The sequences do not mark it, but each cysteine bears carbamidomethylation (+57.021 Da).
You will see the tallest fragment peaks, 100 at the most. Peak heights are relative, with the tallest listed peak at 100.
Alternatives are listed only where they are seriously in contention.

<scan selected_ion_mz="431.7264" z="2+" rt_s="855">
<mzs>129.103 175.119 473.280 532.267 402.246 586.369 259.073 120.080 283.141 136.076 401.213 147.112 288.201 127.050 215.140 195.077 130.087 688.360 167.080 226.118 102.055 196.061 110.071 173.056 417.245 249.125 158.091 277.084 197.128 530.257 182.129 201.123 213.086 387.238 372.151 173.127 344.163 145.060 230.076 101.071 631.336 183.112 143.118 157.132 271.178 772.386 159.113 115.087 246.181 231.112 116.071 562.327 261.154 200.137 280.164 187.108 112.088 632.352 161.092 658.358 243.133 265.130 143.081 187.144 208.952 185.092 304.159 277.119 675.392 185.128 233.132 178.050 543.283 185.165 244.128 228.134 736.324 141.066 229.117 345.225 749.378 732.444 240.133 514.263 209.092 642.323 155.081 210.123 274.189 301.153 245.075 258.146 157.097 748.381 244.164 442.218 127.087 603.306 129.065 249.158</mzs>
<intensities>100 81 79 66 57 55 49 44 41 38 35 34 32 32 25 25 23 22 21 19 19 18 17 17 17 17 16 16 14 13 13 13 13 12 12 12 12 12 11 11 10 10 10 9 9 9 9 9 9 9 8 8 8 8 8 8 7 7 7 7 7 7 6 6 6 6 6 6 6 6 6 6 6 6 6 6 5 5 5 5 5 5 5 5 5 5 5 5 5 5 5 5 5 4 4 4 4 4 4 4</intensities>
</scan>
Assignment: EM[Oxidation]IAGGIR
How sure: firm
PTMs: oxidation on M2
Molecular formula: C35H63N11O12S
Calculated mass: 861.4378 Da
Precursor error: +0.5 ppm
Backbone bonds with an ion: 6 of 7
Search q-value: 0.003
Neutral mass: 861.438 Da
Order not fixed by the main ion series: E1-M2
Peak assignments:
y1 +R: 175.119
y2 +I: 288.201
y3 +G: 345.225
y4 +G: 402.246
y5 +A: 473.280
y6 +I: 586.369
b2 +EM[Oxidation]: 277.084
y1-NH3: 158.091
y2-NH3: 271.178
b2-CH4SO: 213.086
b2-H2O: 259.073
a1: 102.055
internal-GGI: 228.134
imm R-NH3: 112.088

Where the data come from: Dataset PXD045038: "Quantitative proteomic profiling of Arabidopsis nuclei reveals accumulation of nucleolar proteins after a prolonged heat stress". The origin of the sample is Arabidopsis thaliana. The sample: strain: Col-0; material: seedling nuclei; time: 15-day-old seedlings; medium: MS medium with 1% sucrose; extract: nuclear protein extract. The enzyme used for digestion was trypsin. Acquisition instrument: Q Exactive Plus.